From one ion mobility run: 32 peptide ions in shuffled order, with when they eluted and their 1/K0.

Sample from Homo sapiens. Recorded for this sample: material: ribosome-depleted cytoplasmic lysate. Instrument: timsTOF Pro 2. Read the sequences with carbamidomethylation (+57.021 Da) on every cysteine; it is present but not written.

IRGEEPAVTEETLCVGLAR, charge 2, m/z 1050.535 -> 1/K0 1.172, RT 65.3 min
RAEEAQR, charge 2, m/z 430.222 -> 1/K0 0.751, RT 0.3 min
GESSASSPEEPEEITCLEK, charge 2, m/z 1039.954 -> 1/K0 1.142, RT 55.2 min
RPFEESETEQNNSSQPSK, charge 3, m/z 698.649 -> 1/K0 0.825, RT 16.6 min
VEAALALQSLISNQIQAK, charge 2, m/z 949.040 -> 1/K0 1.215, RT 101.8 min
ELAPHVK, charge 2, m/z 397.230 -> 1/K0 0.757, RT 15.6 min
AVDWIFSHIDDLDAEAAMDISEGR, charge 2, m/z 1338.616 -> 1/K0 1.380, RT 104.3 min
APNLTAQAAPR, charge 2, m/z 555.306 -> 1/K0 0.903, RT 30.4 min
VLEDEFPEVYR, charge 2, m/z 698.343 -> 1/K0 0.960, RT 70.6 min
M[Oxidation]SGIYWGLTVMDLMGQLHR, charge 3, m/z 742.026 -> 1/K0 1.009, RT 104.7 min
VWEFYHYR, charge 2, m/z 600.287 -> 1/K0 0.926, RT 56.5 min
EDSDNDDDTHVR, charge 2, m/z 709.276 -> 1/K0 0.938, RT 9.0 min
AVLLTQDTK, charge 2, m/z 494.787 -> 1/K0 0.833, RT 33.6 min
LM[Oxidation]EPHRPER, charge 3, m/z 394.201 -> 1/K0 0.702, RT 10.4 min
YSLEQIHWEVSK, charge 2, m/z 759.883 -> 1/K0 1.057, RT 66.0 min
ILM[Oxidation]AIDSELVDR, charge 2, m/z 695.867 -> 1/K0 1.012, RT 69.9 min
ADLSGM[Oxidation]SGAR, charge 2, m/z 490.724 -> 1/K0 0.792, RT 11.5 min
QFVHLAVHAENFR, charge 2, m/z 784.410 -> 1/K0 1.087, RT 50.6 min
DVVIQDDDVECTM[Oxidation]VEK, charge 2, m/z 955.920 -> 1/K0 1.106, RT 53.9 min
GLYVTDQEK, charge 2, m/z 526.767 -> 1/K0 0.876, RT 29.1 min
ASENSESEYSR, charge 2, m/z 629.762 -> 1/K0 0.906, RT 10.2 min
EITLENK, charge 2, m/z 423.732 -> 1/K0 0.766, RT 24.6 min
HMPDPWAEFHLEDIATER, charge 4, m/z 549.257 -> 1/K0 0.783, RT 87.9 min
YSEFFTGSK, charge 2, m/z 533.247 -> 1/K0 0.841, RT 45.1 min
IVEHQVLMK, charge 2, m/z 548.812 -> 1/K0 0.896, RT 26.7 min
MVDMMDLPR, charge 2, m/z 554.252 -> 1/K0 0.868, RT 70.0 min
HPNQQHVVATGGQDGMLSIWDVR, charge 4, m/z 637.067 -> 1/K0 0.951, RT 70.6 min
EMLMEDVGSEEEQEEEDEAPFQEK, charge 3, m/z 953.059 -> 1/K0 0.987, RT 75.1 min
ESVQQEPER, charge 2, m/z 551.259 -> 1/K0 0.818, RT 11.4 min
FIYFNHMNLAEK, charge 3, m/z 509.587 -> 1/K0 0.829, RT 67.2 min
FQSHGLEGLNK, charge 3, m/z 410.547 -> 1/K0 0.725, RT 30.0 min
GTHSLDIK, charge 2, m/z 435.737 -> 1/K0 0.791, RT 16.0 min